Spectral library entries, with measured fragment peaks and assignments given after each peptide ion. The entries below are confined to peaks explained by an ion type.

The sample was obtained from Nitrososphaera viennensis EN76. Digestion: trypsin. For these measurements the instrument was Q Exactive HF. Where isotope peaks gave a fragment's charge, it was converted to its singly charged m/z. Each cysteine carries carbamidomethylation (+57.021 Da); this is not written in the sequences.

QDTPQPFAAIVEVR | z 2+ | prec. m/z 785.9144
120.081:190 <immonium F>,244.093:168 <b2>,274.186:96 <y2>,327.130:103 <b3-H2O>,502.297:83 <y4>
686.419:134 <y6>,757.451:74 <y7>,1001.578:999 <y9>,1226.685:467 <y11>
Certainty: 99%